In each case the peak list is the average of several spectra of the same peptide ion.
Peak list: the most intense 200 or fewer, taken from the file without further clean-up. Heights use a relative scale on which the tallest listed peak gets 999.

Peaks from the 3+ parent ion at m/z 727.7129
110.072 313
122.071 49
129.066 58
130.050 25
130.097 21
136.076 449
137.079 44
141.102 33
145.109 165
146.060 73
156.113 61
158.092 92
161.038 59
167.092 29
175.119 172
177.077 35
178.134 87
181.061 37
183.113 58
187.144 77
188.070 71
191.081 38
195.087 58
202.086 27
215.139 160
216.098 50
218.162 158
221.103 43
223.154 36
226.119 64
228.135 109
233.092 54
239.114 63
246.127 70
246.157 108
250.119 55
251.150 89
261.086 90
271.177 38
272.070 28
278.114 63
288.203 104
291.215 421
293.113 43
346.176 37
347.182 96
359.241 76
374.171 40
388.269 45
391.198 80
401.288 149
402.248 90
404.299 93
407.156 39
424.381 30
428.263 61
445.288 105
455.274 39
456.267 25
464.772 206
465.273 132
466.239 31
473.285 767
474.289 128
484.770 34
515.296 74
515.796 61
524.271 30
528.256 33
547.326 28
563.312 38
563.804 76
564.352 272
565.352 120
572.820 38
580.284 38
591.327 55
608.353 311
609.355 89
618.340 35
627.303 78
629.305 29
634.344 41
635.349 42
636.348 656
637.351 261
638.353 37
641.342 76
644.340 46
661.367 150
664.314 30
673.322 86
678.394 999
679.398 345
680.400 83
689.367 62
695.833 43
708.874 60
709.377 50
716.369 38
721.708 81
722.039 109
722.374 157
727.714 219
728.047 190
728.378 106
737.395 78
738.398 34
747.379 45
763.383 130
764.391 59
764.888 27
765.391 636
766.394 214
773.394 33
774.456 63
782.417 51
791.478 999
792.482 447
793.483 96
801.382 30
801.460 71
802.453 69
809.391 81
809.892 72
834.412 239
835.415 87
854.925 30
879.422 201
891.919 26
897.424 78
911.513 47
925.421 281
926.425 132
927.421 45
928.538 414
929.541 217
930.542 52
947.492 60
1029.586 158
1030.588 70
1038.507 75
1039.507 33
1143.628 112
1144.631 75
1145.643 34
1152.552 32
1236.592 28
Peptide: [iTRAQ4plex]-TLNYEC[Carbamidomethyl]INTHLNYLLR (0.99)
Elemental formula: C94[13C]3H153N26[15N]O28S; Calculated mass: 2180.1170 Da; Matched intensity: 76%; Order not shown by the fragments: none
Annotated peaks:
ion	m/z
y_1	175.119
y_2	288.203
y_3	401.288
y_4	564.352
y_5	678.394
y_6	791.478
y_7	928.538
y_7(2+)	464.772
y_8	1029.586
y_8(2+)	515.296
y_9	1143.628
y_11(2+)	708.874
y_12(2+)	773.394
y_13(2+)	854.925
b_1	246.157
b_2	359.241
b_3	473.285
b_4	636.348
b_5	765.391
b_6	925.421
b_7	1038.507
b_8	1152.552
b_10(2+)	695.833
b_12(2+)	809.391
y_1-17	158.092
y_2-17	271.177
y_4-17	547.326
y_5-17	661.367
y_6-17	774.456
y_7-17	911.513
y_9-18(2+)	563.312
y_9-17(2+)	563.804
b_3-18	455.274
b_4-18	618.340
b_5-18	747.379
a_1	218.162
a_3	445.288
a_4	608.353
a_5	737.395
a_6	897.424
prec-18(3+)	721.708
prec(3+)	727.714
NT internal	216.098
TH-18 internal	221.103
HL-28 internal	223.154
LN internal	228.135
TH internal	239.114
NY-28 internal	250.119
HL internal	251.150
NY internal	278.114
YE internal	293.113
LNY internal	391.198
NYE internal	407.156
INTH internal	466.239
HLNY internal	528.256
imm(H)	110.072
imm(Y)	136.076
intact tag	145.109
imm(Y) iso1	137.079
y_7(2+) iso1	465.273
b_3 iso1	474.289
y_8(2+) iso1	515.796
y_4 iso1	565.352
a_4 iso1	609.355
b_4 iso1	637.351
b_4 iso2	638.353
y_5 iso1	679.398
y_5 iso2	680.400
y_11(2+) iso1	709.377
prec-18(3+) iso1	722.039
prec-18(3+) iso2	722.374
prec(3+) iso1	728.047
prec(3+) iso2	728.378
a_5 iso1	738.398
b_5 iso1	766.394
y_6 iso1	792.482
y_6 iso2	793.483
b_12(2+) iso1	809.892
b_6 iso1	926.425
b_6 iso2	927.421
y_7 iso1	929.541
y_7 iso2	930.542
y_8 iso1	1030.588
b_7 iso1	1039.507
y_9 iso1	1144.631
y_9 iso2	1145.643

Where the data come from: Organism of origin: Plasmodium falciparum. Dissociation method: HCD.